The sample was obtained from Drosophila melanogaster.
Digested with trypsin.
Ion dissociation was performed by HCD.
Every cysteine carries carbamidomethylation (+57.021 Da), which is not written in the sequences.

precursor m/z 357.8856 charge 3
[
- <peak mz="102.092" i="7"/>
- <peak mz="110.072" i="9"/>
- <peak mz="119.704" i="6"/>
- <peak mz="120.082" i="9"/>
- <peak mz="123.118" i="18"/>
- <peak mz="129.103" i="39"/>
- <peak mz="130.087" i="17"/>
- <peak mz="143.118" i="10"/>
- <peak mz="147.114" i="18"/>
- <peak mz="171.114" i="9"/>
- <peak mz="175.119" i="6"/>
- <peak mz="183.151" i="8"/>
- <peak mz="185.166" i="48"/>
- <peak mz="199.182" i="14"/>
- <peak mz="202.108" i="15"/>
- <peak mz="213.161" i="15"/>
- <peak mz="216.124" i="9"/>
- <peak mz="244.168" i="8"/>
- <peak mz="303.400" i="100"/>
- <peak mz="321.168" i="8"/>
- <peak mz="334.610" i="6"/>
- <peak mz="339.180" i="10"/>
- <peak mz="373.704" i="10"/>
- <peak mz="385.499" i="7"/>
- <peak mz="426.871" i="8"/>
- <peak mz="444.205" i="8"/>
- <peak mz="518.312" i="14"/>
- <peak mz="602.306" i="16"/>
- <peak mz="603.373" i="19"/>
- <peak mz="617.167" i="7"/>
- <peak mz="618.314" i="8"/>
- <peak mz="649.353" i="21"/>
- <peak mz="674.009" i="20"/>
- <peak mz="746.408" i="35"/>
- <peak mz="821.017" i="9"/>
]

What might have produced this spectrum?
#1 LVLPMGWKK (very strong, 99%)

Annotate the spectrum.
147.114 y1+ | 518.312 y4+ | 649.353 y5+ | 746.408 y6+ | 373.704 y6++ | 213.161 b2+ | 129.103 y1-H2O+ | 130.087 y1-NH3+ | 185.166 a2+

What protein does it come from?
Larval serum protein 1 alpha chain (Lsp1alpha, P11995), residues 703 to 711.

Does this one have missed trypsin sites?
The enzyme failed to cut after K8, giving a count of 1.

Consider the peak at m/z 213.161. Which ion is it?
Peak m/z 213.161 -> b2+: the first 2 residues (LV), charge 1+.

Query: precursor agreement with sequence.
Computed m/z 357.8843, giving +3.6 ppm error.